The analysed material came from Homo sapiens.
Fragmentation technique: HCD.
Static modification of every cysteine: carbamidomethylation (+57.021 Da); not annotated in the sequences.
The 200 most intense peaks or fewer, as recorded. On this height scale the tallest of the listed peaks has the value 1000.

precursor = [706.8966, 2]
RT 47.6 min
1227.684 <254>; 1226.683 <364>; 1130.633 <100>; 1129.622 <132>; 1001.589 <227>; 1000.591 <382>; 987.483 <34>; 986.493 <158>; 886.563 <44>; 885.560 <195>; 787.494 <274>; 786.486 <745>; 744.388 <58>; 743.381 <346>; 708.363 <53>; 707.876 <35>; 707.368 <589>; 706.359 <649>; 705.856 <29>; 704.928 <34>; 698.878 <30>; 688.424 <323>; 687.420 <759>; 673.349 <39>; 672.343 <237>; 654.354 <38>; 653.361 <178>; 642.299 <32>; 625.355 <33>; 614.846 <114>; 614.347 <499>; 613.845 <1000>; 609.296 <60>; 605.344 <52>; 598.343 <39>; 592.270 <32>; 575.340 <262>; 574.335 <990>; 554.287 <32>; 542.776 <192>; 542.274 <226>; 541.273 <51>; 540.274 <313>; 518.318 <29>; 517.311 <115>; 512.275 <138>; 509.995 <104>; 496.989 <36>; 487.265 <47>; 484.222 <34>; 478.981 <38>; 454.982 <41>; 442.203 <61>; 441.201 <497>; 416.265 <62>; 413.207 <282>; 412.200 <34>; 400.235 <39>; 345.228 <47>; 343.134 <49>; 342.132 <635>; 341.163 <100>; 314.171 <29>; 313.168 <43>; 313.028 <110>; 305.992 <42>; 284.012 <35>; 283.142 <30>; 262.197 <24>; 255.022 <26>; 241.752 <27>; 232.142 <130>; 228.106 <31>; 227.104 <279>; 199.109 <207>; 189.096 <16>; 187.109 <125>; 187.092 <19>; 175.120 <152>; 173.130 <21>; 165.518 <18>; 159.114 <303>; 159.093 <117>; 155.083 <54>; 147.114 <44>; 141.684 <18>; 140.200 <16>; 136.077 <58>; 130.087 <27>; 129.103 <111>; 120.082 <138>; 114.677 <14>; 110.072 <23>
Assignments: y1 +R = 175.120 | y2 +G = 232.142 | y3 +I = 345.228 | y4 +A = 416.265 | y5 +T = 517.311 | y6 +G = 574.335 | y7 +L = 687.420 | y8 +V = 786.486 | y9 +V = 885.560 | y10 +D = 1000.591 | y11 +E = 1129.622 | y12 +P = 1226.683 | y12^2+ = 613.845 | b2 +SV = 187.109 | b4 +PE = 413.207 | b6-H2O = 609.296 | a2 = 159.114 | internal-PE-CO = 199.109 | internal-PE = 227.104 | internal-DVV = 314.171 | internal-PED = 342.132 | internal-VPED = 441.201 | internal-PEDVV = 540.274 | internal-PE isotope = 228.106 | internal-PED isotope = 343.134 | internal-VPED isotope = 442.203 | y5 isotope = 518.318 | internal-PEDVV isotope = 541.273 | y6 isotope = 575.340 | y12^2+ isotope = 614.347 | y12^2+ 2nd isotope = 614.846 | y7 isotope = 688.424 | y8 isotope = 787.494 | y9 isotope = 886.563 | y10 isotope = 1001.589 | y11 isotope = 1130.633 | y12 isotope = 1227.684
Top candidate: SVPEDVVLGTAIGR
How sure: high
Molecular formula: C61H105N17O21
Monoisotopic mass: 1411.7671 Da
Error: +8.2 ppm
Protein: Cadherin-8 (CDH8, P55286)
Location: 284-297
Species: Homo sapiens
Neutral mass: 1411.779 Da
Stretches of unproven order: S1-V2